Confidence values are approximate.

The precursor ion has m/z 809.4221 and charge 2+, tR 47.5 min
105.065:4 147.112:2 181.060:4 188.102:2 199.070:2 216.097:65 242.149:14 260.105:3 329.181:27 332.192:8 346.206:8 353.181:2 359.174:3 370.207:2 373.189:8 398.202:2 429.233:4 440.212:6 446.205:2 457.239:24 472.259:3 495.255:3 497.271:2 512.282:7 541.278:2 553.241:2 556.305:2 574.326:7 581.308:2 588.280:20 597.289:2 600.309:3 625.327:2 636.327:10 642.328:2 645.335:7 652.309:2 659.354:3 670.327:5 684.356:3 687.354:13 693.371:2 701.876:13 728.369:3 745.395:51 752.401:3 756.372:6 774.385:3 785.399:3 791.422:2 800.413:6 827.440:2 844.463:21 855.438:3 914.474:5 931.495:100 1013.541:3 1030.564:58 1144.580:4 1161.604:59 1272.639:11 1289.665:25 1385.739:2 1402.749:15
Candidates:
1) SQLQMVSVGNK(gg)GQK	medium
Neutral mass: 1616.830 Da
Peaks accounted for: y1 = 147.112, y3 = 332.192, y4 = 574.326, y6 = 745.395, y7 = 844.463, y8 = 931.495, y9 = 1030.564, y10 = 1161.604, y10²⁺ = 581.308, y11 = 1289.665, y11²⁺ = 645.335, y12 = 1402.749, y12²⁺ = 701.876, b2 = 216.097, b3 = 329.181, b4 = 457.239, b5 = 588.280, b6 = 687.354, b7 = 774.385, y6-NH3 = 728.369, y7-NH3 = 827.440, y8-NH3 = 914.474, y9-NH3 = 1013.541, y10-NH3 = 1144.580, y11-NH3 = 1272.639, y11-H2O²⁺ = 636.327, y12-NH3²⁺ = 693.371, b2-NH3 = 199.070, b4-NH3 = 440.212, b6-NH3 = 670.327, b7-H2O = 756.372, b8-H2O = 855.438, a2 = 188.102, a6 = 659.354, prec-H2O²⁺ = 800.413, int QL = 242.149, int QM = 260.105, int QMV = 359.174, int QLQ = 370.207, int LQM = 373.189, int QMVS = 446.205, int LQMV = 472.259

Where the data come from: The material is from Paramecium triaurelia. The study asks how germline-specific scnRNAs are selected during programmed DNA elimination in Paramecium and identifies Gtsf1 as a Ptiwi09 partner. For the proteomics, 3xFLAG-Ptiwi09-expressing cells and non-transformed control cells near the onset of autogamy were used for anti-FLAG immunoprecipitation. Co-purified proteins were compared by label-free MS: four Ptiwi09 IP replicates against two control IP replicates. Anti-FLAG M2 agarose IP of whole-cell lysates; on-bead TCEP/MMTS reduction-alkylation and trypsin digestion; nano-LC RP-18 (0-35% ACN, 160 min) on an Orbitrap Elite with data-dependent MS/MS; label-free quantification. The proteins were cleaved with trypsin. The experiment used LTQ Orbitrap Elite as its mass spectrometer.